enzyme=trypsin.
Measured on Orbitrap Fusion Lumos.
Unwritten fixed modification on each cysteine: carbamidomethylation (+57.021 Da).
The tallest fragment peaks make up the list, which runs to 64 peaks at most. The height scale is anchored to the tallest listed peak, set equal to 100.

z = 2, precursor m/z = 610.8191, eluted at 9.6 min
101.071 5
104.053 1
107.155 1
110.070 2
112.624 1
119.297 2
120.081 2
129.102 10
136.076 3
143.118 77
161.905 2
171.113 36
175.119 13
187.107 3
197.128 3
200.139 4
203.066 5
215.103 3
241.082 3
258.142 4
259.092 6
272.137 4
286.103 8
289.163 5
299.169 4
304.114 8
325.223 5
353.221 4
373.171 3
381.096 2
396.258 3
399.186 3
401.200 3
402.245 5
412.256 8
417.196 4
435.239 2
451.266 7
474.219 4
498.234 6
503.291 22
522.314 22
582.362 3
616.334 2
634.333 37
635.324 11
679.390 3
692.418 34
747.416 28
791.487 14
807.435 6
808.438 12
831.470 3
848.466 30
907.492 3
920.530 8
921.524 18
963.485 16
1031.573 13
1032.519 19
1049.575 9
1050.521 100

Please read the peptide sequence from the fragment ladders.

With m/z 610.8191 and charge 2+, the precursor has a neutral mass of 1219.624 Da.

Reading from the C-terminal end, the y series starts at water plus a proton (19.018):
y1 175.119: +156.101 = R
y2 289.163: +114.044 = N
y3 402.245: +113.082 = L/I
y4 503.291: +101.046 = T
y5 634.333: +131.042 = M
y6 747.416: +113.083 = L/I
y7 848.466: +101.050 = T
y8 963.485: +115.019 = D
y9 1050.521: +87.036 = S
Taking the last y ion from MH+ leaves 170.11 = a gap (could be A + V, or G + L/I, in either order)

Reading the b ions from the N-terminus, with a proton (1.007) as the start:
b2 171.113: +170.106 = a gap (could be A + V, or G + L/I, in either order)
b3 258.142: +87.029 = S
b4 373.171: +115.029 = D
b5 474.219: +101.048 = T

Partial sequence: <170.106>SDTLMTLNR. Mass does not tell L from I, so L stands for either.

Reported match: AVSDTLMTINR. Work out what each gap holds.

The gap of 170.106 is AV, calculated 170.106.
Calculated mass 1219.623 Da; observed 1219.624 Da.

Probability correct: 99%
Peak identities: 104.05 [imm. M], 143.12 [a2], 171.11 [b2], 175.12 [y1], 187.11 [int. VS], 203.07 [int. SD], 258.14 [b3], 272.14 [y2-NH3], 286.10 [int. SDT-H2O], 289.16 [y2], 304.11 [int. SDT], 373.17 [b4], 402.25 [y3], 417.20 [int. SDTL], 474.22 [b5], 503.29 [y4], 634.33 [y5], 747.42 [y6], 848.47 [y7], 963.49 [y8], 1032.52 [y9-H2O], 1050.52 [y9]